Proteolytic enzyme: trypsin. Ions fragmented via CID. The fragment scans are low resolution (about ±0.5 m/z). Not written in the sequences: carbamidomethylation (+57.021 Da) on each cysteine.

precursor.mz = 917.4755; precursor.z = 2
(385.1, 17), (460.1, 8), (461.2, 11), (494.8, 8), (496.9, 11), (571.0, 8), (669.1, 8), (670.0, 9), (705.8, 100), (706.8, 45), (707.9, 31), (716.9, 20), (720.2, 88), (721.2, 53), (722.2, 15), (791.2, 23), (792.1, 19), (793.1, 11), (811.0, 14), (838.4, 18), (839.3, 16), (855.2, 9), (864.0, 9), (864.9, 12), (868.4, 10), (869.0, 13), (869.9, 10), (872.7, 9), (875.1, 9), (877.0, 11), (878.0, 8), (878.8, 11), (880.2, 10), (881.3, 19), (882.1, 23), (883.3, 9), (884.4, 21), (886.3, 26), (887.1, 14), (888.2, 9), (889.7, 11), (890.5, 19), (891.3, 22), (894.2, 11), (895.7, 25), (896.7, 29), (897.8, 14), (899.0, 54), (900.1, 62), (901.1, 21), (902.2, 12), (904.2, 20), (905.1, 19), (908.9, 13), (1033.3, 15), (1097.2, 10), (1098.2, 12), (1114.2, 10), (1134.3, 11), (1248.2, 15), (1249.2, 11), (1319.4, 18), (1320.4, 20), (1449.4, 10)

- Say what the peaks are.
  385.1	y3 +PIR
720.2	y6 +PTH
791.2	y7 +A
904.2	y8 +L
1033.3	y9 +E
1134.3	y10 +T
1319.4	y12 +AN
716.9	y13^2+ +I
838.4	y15^2+ +QD
1114.2	b11
1449.4	b14 +PTH
886.3	y8-H2O
496.9	b5-H2O
721.2	y6 iso1

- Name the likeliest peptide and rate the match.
  SAQDIANTELAPTHPIR
Estimated confidence: very strong, 99%
Also possible: n/a

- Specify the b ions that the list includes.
  b11 and b14.